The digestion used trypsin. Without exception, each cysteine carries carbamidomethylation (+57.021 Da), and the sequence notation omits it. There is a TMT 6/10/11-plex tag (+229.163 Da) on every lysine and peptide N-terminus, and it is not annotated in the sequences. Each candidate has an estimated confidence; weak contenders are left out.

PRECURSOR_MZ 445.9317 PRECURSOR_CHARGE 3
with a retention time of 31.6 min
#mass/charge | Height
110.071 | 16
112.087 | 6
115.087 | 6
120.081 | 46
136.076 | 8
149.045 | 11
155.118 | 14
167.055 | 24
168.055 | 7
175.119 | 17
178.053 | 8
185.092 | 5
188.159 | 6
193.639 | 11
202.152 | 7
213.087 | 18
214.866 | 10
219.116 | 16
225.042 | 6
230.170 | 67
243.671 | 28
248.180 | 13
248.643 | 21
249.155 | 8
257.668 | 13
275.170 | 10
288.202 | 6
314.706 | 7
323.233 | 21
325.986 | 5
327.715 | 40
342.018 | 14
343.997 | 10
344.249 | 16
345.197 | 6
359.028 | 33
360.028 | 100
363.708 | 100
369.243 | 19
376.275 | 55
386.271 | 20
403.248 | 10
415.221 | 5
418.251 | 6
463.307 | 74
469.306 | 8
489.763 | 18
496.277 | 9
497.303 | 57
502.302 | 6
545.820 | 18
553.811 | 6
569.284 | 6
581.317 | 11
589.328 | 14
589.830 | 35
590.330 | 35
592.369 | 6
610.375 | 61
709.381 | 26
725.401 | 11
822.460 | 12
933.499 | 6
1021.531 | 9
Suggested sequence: RQPDFSK (almost certain, 99%)
Precursor mass error: +1.5 ppm; Explained intensity: 44%; Observed mass: 1334.773 Da; Residues the ladder does not order: none
Annotation:
mz,ion
112.087,imm. R-NH3
120.081,imm. F
193.639,b1++
230.170,whole tag
249.155,b2-NH3++
257.668,b2++
363.708,b4++
376.275,y1
386.271,b1
463.307,y2
497.303,b2-NH3
592.369,y3-H2O
610.375,y3
709.381,b4-NH3
725.401,y4
822.460,y5